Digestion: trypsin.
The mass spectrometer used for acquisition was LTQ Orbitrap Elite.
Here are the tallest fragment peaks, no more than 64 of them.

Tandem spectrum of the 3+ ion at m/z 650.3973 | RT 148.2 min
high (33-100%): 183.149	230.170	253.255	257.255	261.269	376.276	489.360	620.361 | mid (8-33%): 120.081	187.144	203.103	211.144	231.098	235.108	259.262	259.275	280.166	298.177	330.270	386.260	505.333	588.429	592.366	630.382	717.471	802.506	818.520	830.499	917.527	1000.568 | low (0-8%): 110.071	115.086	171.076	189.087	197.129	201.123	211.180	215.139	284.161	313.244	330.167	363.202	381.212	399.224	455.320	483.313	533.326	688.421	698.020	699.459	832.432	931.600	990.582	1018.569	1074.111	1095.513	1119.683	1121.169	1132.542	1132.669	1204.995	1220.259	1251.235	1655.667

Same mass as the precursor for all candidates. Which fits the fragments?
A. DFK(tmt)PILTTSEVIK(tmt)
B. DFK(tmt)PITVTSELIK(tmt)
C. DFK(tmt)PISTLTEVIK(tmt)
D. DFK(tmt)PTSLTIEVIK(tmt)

The answer is C, DFK(tmt)PISTLTEVIK(tmt).

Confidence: almost certain
Peak labels: Imm-F 120.081; ST-18 internal 171.076; PI-28 internal 183.149; TL-28 internal 187.144; ST internal 189.087; TL-18 internal 197.129; IS internal 201.123; TE-28 internal 203.103; PI internal 211.144; TL internal 215.139; tag ion 230.170; TE internal 231.098; a2 235.108; PIS-18 internal 280.166; PIS internal 298.177; TEV internal 330.167; y1 376.276; PIST internal 399.224; K(tmt)P internal 455.320; y2 489.360; FK(tmt) internal 505.333; y3 588.429; a3 592.366; b3 620.361; y4-18 699.459; y4 717.471; a5 802.506; y5 818.520; b5 830.499; b6 917.527; y6 931.600; a7 990.582; b7-18 1000.568; b7 1018.569; y8 1119.683